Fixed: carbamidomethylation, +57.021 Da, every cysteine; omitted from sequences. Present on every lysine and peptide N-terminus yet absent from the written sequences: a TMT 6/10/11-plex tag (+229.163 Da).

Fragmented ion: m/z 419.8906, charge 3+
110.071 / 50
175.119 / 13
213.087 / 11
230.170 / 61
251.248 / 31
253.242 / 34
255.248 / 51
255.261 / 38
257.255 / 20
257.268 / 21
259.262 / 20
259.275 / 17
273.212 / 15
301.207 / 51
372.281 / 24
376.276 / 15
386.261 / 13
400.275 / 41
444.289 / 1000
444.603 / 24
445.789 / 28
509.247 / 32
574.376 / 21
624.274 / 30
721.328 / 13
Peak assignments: y1 175.119; y4 509.247; y5 624.274; y6 721.328; b1 301.207; b2 400.275; a1 273.212; a2 372.281; immonium H 110.071; intact tag 230.170
Peptide call: AVHPDYGNR
Posterior probability: 99%
Theoretical neutral mass: 1256.6465 Da
Precursor mass error: +2.8 ppm
Explained intensity: 20%
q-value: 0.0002
From protein: Catalase (A0A3Q2EEA2)
Location: 484-492
Order not shown by the fragments: Y6-N8

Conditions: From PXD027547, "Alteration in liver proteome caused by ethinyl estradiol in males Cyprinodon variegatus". Taxon: Cyprinodon variegatus. Experimental condition: run type: fraction series; material: liver; sex: male; TMT mix: 5 ethinyl estradiol 100 ng/L pools and 5 solvent control (DMSO) pools; time: 7 days exposure. Enzyme: trypsin. The peptides were measured on LTQ Orbitrap Elite.